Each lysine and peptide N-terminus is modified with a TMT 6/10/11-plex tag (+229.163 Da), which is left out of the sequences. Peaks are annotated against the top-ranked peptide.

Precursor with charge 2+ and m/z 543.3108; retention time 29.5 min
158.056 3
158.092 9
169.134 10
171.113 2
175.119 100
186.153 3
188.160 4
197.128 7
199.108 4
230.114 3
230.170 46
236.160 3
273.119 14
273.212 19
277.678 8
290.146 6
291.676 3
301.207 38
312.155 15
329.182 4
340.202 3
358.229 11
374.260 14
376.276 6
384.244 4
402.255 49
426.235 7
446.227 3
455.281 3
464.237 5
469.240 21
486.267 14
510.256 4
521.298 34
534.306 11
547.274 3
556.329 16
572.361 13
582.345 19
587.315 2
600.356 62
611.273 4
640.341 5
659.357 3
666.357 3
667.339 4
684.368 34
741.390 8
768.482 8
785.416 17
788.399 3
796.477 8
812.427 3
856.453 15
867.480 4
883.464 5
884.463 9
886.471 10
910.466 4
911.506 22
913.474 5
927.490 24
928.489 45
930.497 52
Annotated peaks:
- 175.119: y(1) +R
- 290.146: y(2) +D
- 486.267: y(4) +PV
- 587.315: y(5) +T
- 684.368: y(6) +P
- 785.416: y(7) +T
- 301.207: b(1) +A
- 402.255: b(2) +T
- 600.356: b(4) +PT
- 796.477: b(6) +PV
- 911.506: b(7) +D
- 158.092: y(1)-NH3
- 273.119: y(2)-NH3
- 469.240: y(4)-NH3
- 666.357: y(6)-H2O
- 667.339: y(6)-NH3
- 384.244: b(2)-H2O
- 582.345: b(4)-H2O
- 273.212: a(1)
- 374.260: a(2)
- 572.361: a(4)
- 768.482: a(6)
- 534.306: precursor-H2O++
- 169.134: internal PV-CO
- 171.113: internal TP-CO
- 197.128: internal PV
- 199.108: internal TP
- 312.155: internal PVD
- 510.256: internal PTPVD
- 230.170: cleaved tag
Peptide call: ATPTPVDR (0.99)
Calculated mass: 1084.6080 Da
Precursor error: -0.8 ppm
Bonds covered: 6 of 7
From protein: Myomesin and myosin binding protein (MnM, Q9VZT8)
Organism: Drosophila melanogaster
Order taken from the database: P5-V6

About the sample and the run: In terms of species, the sample is from Drosophila melanogaster. Digestion: trypsin. Note that the data were acquired on Orbitrap Fusion with HCD fragmentation.